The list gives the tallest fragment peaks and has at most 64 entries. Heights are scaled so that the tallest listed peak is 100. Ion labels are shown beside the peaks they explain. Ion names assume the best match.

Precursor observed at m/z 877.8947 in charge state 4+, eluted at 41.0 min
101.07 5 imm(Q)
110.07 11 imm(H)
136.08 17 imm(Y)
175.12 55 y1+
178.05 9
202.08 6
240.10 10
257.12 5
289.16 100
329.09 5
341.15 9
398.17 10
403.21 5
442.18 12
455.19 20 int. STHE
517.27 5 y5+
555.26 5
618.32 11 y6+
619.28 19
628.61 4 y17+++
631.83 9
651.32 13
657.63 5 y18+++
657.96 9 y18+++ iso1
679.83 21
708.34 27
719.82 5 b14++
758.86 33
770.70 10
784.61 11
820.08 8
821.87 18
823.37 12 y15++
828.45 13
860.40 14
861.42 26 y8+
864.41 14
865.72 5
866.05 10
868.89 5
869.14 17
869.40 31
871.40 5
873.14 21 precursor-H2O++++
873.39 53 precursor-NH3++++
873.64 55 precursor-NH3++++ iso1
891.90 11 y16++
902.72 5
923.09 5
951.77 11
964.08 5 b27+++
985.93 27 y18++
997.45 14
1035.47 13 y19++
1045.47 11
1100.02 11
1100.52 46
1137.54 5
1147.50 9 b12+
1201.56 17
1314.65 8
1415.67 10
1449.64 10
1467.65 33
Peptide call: SGETSGHSGSFLYQVSTHEQSESSHGWTGPSTR selected as M+1
Assignment confidence: very likely, 90%
Chemical formula: C147H215N45O56; Theoretical neutral mass: 3506.5359 Da; Share of listed intensity explained: 37%; Cleavages seen: 10 of 32; Protein: Filaggrin (FLG, P20930); Protein's organism: Homo sapiens; Measured neutral mass: 3507.550 Da (M+1 peak)

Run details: Species sampled: Homo sapiens. Recorded for this sample: strain: U2OS; material: cells; method: Q Exactive HF; fraction: F3. Digestion protease: trypsin. Peptides were fragmented with HCD.